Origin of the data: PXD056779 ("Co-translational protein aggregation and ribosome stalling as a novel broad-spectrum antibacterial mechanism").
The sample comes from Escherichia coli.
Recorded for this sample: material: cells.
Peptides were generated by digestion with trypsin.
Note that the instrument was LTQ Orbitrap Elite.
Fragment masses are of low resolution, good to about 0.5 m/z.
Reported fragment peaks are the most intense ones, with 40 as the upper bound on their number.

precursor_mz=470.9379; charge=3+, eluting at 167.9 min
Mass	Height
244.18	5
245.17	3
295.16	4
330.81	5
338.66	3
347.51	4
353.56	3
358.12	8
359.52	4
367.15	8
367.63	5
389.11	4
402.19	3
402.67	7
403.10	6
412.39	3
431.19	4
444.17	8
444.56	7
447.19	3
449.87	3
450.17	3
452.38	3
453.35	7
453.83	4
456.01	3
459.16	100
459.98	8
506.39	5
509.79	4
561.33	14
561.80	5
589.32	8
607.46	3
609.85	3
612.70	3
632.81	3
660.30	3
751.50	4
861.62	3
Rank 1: (+57.02)-ITFIGAGSTIFVK - speculative
Neutral mass: 1409.792 Da
Fragment annotation:
* 244.18 = a(2)
* 367.15 = y(7)-H2O 2+
* 444.17 = b(9)-H2O 2+
* 506.39 = y(4)
* 561.33 = y(11)-H2O 2+ or a(5)
* 607.46 = y(5)
* 660.30 = b(6)
* 751.50 = y(7)